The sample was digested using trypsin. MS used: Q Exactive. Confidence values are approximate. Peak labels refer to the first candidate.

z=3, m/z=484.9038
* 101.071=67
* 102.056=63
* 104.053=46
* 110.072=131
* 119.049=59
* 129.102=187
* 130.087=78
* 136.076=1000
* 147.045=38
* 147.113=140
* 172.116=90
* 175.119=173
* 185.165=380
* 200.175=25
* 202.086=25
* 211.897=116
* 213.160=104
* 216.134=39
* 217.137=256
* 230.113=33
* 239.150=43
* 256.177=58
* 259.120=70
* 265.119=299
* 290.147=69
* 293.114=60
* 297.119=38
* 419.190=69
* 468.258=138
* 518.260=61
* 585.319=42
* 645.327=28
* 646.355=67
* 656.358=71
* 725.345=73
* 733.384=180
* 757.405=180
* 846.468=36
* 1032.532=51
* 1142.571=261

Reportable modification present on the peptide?
No.

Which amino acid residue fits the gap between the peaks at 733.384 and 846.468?
Between the peaks lies a gap of 113.084, matching leucine or isoleucine (L/I), for which the residue mass is 113.084.

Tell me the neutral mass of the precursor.
The m/z less the proton mass (1.00728), all multiplied by 3, is 1451.690 Da.

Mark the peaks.
101.071 Imm-Q | 102.056 Imm-E | 136.076 Imm-Y | 175.119 y1 | 216.134 SK internal | 265.119 a2 | 290.147 y2 | 293.114 b2 | 419.190 y3 | 518.260 y4 | 645.327 y11++ | 646.355 y5 | 733.384 y6 | 846.468 y7 | 1032.532 y9 | 1142.571 y10-H2O

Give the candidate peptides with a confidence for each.
YEQGEISKVEDR
Confidence in the match: firm, 99%
Runners-up: none